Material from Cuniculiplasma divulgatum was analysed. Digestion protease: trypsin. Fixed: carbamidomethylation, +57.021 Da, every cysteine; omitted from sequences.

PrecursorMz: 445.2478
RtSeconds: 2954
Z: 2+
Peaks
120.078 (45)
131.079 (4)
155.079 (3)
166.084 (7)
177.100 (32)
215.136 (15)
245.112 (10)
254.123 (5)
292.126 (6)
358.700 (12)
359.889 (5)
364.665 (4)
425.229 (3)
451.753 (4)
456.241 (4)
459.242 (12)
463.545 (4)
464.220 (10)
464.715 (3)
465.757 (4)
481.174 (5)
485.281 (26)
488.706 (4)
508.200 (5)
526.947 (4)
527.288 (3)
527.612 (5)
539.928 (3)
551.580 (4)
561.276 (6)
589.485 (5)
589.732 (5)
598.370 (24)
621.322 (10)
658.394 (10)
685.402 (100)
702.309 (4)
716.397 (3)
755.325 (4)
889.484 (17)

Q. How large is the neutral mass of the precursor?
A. A neutral mass of 888.481 Da follows from (m/z − 1.00728) × 2.

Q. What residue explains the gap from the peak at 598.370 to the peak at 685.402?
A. The residue matching the gap of 87.032 is serine (S), residue mass 87.032.

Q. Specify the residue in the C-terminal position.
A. Valine [V].

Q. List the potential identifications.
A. GFSLNRPV (very likely)

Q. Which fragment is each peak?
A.
y6 685.402
Imm-F 120.078
a2 177.100
y4 485.281
y5 598.370
precursor 889.484
y2 215.136
b3 292.126

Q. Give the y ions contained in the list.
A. y2, y4, y5 and y6.

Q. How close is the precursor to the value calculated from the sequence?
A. Taking 445.2482 as the calculated m/z, the error equals -0.8 ppm.